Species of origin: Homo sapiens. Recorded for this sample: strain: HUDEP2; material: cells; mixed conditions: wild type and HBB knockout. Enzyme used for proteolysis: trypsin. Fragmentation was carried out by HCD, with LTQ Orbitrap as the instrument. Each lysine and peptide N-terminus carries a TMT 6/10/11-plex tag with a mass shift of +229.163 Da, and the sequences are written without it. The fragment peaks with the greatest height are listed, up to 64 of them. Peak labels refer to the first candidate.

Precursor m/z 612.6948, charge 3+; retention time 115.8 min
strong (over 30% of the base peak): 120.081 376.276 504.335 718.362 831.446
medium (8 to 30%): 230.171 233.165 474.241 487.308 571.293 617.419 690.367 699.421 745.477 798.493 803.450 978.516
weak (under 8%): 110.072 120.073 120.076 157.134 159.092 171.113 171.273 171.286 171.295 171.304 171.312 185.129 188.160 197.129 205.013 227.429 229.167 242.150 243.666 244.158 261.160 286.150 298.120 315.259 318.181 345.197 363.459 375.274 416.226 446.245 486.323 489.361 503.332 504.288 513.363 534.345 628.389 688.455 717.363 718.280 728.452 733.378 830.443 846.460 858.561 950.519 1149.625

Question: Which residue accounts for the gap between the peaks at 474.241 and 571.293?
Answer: For a gap of 97.052, the match is proline (P), with residue mass 97.053.

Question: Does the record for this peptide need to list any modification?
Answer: The answer is no.

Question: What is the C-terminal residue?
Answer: Residue: lysine (K).

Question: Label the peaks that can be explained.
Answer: 376.28 = y1, 504.34 = y2, 617.42 = y3, 688.46 = y4, 745.48 = y5, 858.56 = y6, 345.20 = b1, 474.24 = b2, 571.29 = b3, 718.36 = b4, 831.45 = b5, 978.52 = b6, 486.32 = y2-18, 487.31 = y2-17, 244.16 = y2-17^2+, 728.45 = y5-17, 446.25 = a2, 690.37 = a4, 803.45 = a5, 950.52 = a6, 157.13 = internal-AL-28, 171.11 = internal-IG, 185.13 = internal-AL, 233.17 = internal-FL-28, 242.15 = internal-LQ, 261.16 = internal-FL, 318.18 = internal-FIG, 120.08 = F immonium, 230.17 = intact tag

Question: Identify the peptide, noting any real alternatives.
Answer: DEPFLFIGALQK (almost certain, 99%)